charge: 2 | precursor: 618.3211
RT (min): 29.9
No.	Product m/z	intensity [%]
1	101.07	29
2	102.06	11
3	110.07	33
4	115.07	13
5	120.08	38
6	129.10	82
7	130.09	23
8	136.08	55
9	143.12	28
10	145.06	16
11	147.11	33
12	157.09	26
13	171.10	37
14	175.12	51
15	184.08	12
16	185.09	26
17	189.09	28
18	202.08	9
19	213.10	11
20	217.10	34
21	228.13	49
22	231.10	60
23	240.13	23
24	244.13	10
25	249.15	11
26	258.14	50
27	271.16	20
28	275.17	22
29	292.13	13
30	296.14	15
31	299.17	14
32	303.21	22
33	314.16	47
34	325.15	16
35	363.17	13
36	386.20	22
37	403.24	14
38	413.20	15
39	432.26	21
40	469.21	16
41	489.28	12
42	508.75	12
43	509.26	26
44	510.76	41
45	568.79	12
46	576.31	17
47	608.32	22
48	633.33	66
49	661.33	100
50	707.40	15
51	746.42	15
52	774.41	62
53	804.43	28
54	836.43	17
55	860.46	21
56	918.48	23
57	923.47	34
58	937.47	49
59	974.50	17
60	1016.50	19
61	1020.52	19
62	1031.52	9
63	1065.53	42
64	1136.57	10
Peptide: VAGAYLGGDEKR, almost certain
Molecular formula: C53H86N16O18
Calculated mass: 1234.6306 Da
Error: -2.4 ppm
Bonds covered: 9 of 11
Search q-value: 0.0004
Source protein: Threonine--tRNA ligase (thrS, A8FK07)
Protein positions: 166-177
Observed mass: 1234.628 Da
Fragment matches: 175.12: y1, 303.21: y2, 432.26: y3, 661.33: y6, 774.41: y7, 937.47: y8, 1065.53: y10, 1136.57: y11, 568.79: y11²⁺, 228.13: b3, 299.17: b4, 143.12: a2, 292.13: int. GAY, 363.17: int. AGAY, 136.08: immonium Y

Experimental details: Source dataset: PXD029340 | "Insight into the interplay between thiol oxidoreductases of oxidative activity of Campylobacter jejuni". Sample organism: Campylobacter jejuni subsp. jejuni 81116. The protein sample was treated with trypsin for digestion. These spectra were measured on Q Exactive.